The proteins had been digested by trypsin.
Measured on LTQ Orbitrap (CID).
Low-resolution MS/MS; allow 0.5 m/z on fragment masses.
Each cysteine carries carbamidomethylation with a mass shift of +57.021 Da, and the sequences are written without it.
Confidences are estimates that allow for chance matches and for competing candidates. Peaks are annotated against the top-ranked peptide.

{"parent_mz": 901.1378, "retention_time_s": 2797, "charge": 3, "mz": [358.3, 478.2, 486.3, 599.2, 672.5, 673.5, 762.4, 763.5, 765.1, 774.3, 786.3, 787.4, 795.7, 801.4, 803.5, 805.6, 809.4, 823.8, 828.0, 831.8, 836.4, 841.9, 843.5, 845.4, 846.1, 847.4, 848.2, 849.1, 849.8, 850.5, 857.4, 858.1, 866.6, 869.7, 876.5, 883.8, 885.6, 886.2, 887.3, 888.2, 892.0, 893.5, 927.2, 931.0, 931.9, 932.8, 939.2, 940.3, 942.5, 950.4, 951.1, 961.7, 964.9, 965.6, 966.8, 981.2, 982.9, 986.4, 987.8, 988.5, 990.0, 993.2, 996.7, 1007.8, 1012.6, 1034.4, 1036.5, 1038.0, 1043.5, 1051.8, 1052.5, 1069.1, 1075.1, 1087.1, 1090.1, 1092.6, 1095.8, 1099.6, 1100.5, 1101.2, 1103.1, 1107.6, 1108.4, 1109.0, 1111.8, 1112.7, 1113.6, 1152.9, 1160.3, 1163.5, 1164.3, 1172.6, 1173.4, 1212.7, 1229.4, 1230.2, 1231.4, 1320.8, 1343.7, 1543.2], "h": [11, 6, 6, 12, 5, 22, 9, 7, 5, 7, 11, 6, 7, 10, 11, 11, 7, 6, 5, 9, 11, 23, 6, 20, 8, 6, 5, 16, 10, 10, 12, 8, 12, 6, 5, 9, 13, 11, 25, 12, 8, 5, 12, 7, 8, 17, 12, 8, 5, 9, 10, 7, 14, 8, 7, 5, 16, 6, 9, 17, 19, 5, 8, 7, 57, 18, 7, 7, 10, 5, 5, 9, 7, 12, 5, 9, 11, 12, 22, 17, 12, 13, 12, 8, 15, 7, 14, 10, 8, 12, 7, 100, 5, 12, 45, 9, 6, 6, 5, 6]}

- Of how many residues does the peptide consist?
  Residues: 23.

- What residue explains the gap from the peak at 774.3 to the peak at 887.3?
  gap=113.0; residue=leucine or isoleucine (L/I); residue mass=113.1

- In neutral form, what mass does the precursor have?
  2700.392 Da, i.e. (m/z − 1.00728) × 3.

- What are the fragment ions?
  y3 (358.3), y4 (486.3), y5 (599.2), y6 (762.4), b7 (774.3), y20^3 (786.3), b15-H2O^2 (836.4), b15^2 (845.4), y14^2 (857.4), b8 (887.3), b8 iso1 (888.2), b16^2 (927.2), y16^2 (964.9), b9 (988.5), y17^2 (993.2), y8 (1012.6), b19-H2O^2 (1099.6), y9 (1111.8), y9 iso1 (1112.7), b20-H2O^2 (1163.5), b20^2 (1172.6), y10 (1212.7), b21^2 (1229.4), b12-H2O (1343.7)

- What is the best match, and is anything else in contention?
  TIMKDQGITPLYQTVYSYLQNPK
Match confidence: 0.99

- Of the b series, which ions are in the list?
  b7, b8, b9, b15, b16, b20 and b21.